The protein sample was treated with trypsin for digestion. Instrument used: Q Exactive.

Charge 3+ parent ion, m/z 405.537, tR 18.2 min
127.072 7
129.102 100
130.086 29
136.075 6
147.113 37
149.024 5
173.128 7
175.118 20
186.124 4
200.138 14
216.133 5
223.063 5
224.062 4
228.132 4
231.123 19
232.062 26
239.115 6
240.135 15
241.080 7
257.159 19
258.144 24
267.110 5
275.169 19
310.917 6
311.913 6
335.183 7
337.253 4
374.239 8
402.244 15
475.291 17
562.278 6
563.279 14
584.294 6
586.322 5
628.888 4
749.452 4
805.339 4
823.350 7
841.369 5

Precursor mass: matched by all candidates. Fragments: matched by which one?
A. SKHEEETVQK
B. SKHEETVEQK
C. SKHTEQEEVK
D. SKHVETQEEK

A, i.e. SKHEEETVQK. How many b and y ions does each candidate match? 6 for A, 3 for B, 2 for C and 2 for D.

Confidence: very high, 99%
Fragment ions: 129.10 is y1-H2O+ | 130.09 is y1-NH3+ | 147.11 is y1+ | 216.13 is b2+ | 257.16 is y2-H2O+ | 258.14 is y2-NH3+ | 275.17 is y2+ | 335.18 is b3-H2O+ | 374.24 is y3+ | 475.29 is y4+ | 586.32 is y5-H2O+ | 823.35 is b7-H2O+ | 841.37 is b7+